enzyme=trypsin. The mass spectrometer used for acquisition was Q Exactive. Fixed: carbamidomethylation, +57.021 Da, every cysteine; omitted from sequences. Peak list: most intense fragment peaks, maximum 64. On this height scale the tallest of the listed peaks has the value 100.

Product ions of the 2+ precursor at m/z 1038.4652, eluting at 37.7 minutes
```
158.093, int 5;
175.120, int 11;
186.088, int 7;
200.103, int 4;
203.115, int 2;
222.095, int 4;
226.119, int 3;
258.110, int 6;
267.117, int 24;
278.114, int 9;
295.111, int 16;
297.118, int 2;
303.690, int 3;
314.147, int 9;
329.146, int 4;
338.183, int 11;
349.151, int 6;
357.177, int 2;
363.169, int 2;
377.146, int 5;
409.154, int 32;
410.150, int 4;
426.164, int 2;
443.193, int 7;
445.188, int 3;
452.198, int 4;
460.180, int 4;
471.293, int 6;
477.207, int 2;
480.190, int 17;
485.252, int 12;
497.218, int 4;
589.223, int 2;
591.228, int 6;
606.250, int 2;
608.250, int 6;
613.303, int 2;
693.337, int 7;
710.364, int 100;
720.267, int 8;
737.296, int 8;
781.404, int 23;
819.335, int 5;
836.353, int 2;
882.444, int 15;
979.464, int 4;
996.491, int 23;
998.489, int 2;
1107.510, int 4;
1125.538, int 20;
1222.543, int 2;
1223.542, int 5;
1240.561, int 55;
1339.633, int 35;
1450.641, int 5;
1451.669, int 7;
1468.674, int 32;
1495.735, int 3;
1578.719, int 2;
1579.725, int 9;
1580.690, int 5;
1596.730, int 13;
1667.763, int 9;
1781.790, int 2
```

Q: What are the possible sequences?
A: MYNAQEVDENTAPQFYR
Est. probability: 99%

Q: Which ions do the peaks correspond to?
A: 175.12 = y1, 338.18 = y2, 485.25 = y3, 613.30 = y4, 710.36 = y5, 781.40 = y6, 882.44 = y7, 996.49 = y8, 1125.54 = y9, 1240.56 = y10, 1339.63 = y11, 1468.67 = y12, 1596.73 = y13, 1667.76 = y14, 1781.79 = y15, 295.11 = b2, 409.15 = b3, 480.19 = b4, 608.25 = b5, 737.30 = b6, 836.35 = b7, 158.09 = y1-NH3, 693.34 = y5-NH3, 979.46 = y8-NH3, 1107.51 = y9-H2O, 1222.54 = y10-H2O, 1223.54 = y10-NH3, 1450.64 = y12-H2O, 1578.72 = y13-H2O, 1579.73 = y13-NH3, 591.23 = b5-NH3, 720.27 = b6-NH3, 819.34 = b7-NH3, 267.12 = a2, 452.20 = a4, 186.09 = internal-NA, 200.10 = internal-AQ, 226.12 = internal-PQ, 258.11 = internal-QE, 278.11 = internal-YN, 314.15 = internal-NAQ, 329.15 = internal-AQE, 349.15 = internal-YNA, 357.18 = internal-QEV, 477.21 = internal-YNAQ

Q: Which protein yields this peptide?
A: Protease HtpX homolog (htpX, A0A0J5X129, Burkholderia cepacia), residues 56 to 72.